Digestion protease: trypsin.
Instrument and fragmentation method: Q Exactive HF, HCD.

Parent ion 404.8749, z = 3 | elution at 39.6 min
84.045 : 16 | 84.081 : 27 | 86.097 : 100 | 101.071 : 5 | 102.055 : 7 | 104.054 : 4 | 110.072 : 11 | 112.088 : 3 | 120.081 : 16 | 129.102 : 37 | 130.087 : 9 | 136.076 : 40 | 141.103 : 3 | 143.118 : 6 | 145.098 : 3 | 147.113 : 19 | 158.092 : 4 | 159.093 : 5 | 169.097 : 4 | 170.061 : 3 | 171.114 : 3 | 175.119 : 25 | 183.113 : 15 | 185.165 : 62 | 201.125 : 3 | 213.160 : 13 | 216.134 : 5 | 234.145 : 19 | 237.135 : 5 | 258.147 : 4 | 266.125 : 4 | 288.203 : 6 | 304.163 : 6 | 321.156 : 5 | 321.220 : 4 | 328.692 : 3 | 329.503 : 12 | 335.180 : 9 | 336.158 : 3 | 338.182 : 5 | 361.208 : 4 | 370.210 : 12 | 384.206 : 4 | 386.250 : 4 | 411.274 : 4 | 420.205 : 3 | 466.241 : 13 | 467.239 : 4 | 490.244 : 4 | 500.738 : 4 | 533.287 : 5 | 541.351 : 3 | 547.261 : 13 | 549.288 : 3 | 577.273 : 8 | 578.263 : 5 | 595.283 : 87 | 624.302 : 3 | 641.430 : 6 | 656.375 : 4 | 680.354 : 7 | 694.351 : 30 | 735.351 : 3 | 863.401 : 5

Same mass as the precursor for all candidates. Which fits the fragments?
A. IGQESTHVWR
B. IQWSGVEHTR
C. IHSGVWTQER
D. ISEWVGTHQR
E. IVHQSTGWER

IVHQSTGWER (E). b and y ions matched to peaks: 2 for A, 1 for B, 4 for C, 2 for D and 8 for E.

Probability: 99%
Ions assigned: 84.045 [imm. E-H2O] | 86.097 [imm. L/I] | 101.071 [imm. Q] | 102.055 [imm. E] | 110.072 [imm. H] | 112.088 [imm. R-NH3] | 158.092 [y(1)-NH3] | 159.093 [imm. W] | 175.119 [y(1)] | 185.165 [a(2)] | 213.160 [b(2)] | 304.163 [y(2)] | 490.244 [y(3)] | 500.738 [y(8)++] | 547.261 [y(4)] | 735.351 [y(6)] | 863.401 [y(7)]